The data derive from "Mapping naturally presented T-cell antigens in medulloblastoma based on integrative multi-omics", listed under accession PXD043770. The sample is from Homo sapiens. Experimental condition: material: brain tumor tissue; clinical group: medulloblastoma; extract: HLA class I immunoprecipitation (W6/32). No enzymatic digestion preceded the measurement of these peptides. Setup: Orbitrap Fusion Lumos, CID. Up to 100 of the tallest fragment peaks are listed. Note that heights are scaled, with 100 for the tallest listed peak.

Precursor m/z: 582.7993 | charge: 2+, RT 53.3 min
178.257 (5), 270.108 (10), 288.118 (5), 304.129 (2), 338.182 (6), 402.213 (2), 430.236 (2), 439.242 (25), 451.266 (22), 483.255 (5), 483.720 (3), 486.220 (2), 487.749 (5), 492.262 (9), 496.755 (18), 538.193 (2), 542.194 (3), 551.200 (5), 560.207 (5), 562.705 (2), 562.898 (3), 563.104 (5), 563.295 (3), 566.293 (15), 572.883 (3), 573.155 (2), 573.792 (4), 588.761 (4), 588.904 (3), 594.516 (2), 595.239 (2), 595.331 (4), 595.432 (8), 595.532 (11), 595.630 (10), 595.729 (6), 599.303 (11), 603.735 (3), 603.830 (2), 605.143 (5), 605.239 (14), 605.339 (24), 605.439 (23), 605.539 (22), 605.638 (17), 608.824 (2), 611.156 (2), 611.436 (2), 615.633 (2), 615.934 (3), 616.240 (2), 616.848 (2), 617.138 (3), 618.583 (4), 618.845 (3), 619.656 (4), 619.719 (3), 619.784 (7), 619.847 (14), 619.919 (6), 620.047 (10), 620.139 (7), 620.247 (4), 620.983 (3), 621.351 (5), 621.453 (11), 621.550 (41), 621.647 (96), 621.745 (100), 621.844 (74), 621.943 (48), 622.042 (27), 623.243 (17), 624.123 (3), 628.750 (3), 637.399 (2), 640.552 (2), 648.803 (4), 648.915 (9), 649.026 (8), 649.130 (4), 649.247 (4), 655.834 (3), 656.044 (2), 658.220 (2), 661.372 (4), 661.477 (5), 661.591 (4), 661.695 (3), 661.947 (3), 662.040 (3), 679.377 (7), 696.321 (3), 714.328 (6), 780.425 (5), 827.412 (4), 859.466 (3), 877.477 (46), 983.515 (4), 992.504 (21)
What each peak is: 338.18 is y2 +RY, 451.27 is y3 +L, 566.29 is y4 +D, 679.38 is y5 +I, 780.43 is y6 +T, 877.48 is y7 +P, 439.24 is y7^2, 992.50 is y8 +D, 496.76 is y8^2, 288.12 is b3 +ATD, 486.22 is b5 +PT, 599.30 is b6 +I, 714.33 is b7 +D, 827.41 is b8 +L, 983.52 is b9 +R, 492.26 is b9^2, 661.37 is y5-H2O, 859.47 is y7-H2O, 430.24 is y7-H2O^2, 487.75 is y8-H2O^2, 270.11 is b3-H2O, 696.32 is b7-H2O, 483.26 is b9-H2O^2, 573.79 is parent-H2O^2
Peptide: ATDPTIDLRY
Reliability: 0.99
Also possible: none close
Mods: none; Elemental formula: C51H81N13O18; Monoisotopic mass: 1163.5823 Da; Mass error: +1.5 ppm; Backbone bonds with an ion: 8 of 9; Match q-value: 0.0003; Protein match: Cadherin-5 (CDH5, P33151); Location: 339-348; Organism: Homo sapiens; Precursor neutral mass: 1163.584 Da; Residues whose order the peaks leave open: A1-T2